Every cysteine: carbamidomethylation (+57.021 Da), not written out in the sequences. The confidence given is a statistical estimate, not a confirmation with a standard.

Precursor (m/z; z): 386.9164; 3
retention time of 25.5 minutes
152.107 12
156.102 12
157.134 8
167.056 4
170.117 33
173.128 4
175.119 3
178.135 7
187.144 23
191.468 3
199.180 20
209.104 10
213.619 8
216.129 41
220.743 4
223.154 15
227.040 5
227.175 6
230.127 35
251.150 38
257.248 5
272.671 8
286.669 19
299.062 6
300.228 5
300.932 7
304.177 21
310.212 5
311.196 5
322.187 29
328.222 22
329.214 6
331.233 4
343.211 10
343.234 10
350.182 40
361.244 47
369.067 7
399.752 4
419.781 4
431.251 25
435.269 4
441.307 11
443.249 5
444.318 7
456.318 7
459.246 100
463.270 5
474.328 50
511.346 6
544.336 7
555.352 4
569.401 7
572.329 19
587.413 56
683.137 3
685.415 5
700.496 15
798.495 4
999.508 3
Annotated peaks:
- 361.244: y2
- 474.328: y3
- 587.413: y4
- 700.496: y5
- 511.346: y8^2
- 251.150: b2
- 322.187: b3
- 459.246: b4
- 230.127: b4^2
- 572.329: b5
- 286.669: b5^2
- 685.415: b6
- 343.211: b6^2
- 798.495: b7
- 399.752: b7^2
- 343.234: y2-H2O
- 456.318: y3-H2O
- 569.401: y4-H2O
- 304.177: b3-H2O
- 223.154: a2
- 431.251: a4
- 544.336: a5
- 199.180: int LL-CO
- 209.104: int AH
- 227.175: int LL
- 300.228: int LK[+86.0368]-CO
- 328.222: int LK[+86.0368]
- 435.269: int LAHL
- 441.307: int LLK[+86.0368]
Rank 1: HLAHLLLK[+86.0368]K
Chance of being right: 0.80
Could also be: HLAHLLLKK[+86.0368] [0.10]
The fragments leave the site open.

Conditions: Digest: trypsin. The measurements used Q Exactive HF as the mass spectrometer and HCD for fragmentation.